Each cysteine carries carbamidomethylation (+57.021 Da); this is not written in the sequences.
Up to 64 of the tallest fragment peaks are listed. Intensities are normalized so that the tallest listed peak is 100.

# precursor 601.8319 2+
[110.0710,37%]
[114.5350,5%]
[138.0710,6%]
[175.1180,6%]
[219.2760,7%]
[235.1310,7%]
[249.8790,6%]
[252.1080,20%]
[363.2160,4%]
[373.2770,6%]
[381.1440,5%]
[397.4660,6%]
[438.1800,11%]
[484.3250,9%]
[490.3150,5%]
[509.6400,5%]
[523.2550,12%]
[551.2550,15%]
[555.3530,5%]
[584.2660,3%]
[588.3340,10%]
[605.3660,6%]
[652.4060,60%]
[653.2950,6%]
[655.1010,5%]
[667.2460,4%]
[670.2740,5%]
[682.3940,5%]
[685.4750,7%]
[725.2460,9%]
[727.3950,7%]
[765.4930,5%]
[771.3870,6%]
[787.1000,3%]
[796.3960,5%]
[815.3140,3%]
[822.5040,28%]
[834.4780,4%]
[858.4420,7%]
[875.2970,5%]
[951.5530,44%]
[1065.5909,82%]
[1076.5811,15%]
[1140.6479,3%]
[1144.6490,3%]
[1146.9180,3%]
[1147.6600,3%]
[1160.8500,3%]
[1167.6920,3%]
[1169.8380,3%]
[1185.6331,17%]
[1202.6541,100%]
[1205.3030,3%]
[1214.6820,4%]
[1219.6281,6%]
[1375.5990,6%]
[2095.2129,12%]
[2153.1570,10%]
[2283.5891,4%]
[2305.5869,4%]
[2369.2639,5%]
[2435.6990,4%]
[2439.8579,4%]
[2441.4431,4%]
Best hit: HNEGLPAPIVR
Certainty: confident, 99%
Calculated monoisotopic mass: 1201.6568 Da
Precursor error: -6.2 ppm
Explained intensity: 62%
Neutral mass: 1201.649 Da
Cleavage: one end was not made by the enzyme
Stretches of unproven order: P8-V10
Explained peaks:
[110.0710,37%] H immonium
[114.5350,5%] n/a
[138.0710,6%] n/a
[175.1180,6%] y1
[219.2760,7%] n/a
[235.1310,7%] n/a
[249.8790,6%] n/a
[252.1080,20%] b2
[363.2160,4%] n/a
[373.2770,6%] n/a
[381.1440,5%] b3
[397.4660,6%] n/a
[438.1800,11%] b4
[484.3250,9%] y4
[490.3150,5%] n/a
[509.6400,5%] n/a
[523.2550,12%] a5
[551.2550,15%] b5
[555.3530,5%] y5
[584.2660,3%] n/a
[588.3340,10%] n/a
[605.3660,6%] n/a
[652.4060,60%] y6
[653.2950,6%] n/a
[655.1010,5%] n/a
[667.2460,4%] n/a
[670.2740,5%] n/a
[682.3940,5%] n/a
[685.4750,7%] n/a
[725.2460,9%] n/a
[727.3950,7%] n/a
[765.4930,5%] y7
[771.3870,6%] n/a
[787.1000,3%] n/a
[796.3960,5%] n/a
[815.3140,3%] n/a
[822.5040,28%] y8
[834.4780,4%] n/a
[858.4420,7%] n/a
[875.2970,5%] n/a
[951.5530,44%] y9
[1065.5909,82%] y10
[1076.5811,15%] n/a
[1140.6479,3%] n/a
[1144.6490,3%] n/a
[1146.9180,3%] n/a
[1147.6600,3%] n/a
[1160.8500,3%] n/a
[1167.6920,3%] n/a
[1169.8380,3%] n/a
[1185.6331,17%] n/a
[1202.6541,100%] parent
[1205.3030,3%] n/a
[1214.6820,4%] n/a
[1219.6281,6%] n/a
[1375.5990,6%] n/a
[2095.2129,12%] n/a
[2153.1570,10%] n/a
[2283.5891,4%] n/a
[2305.5869,4%] n/a
[2369.2639,5%] n/a
[2435.6990,4%] n/a
[2439.8579,4%] n/a
[2441.4431,4%] n/a

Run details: Proteins were digested with trypsin. Spectra from TripleTOF 6600.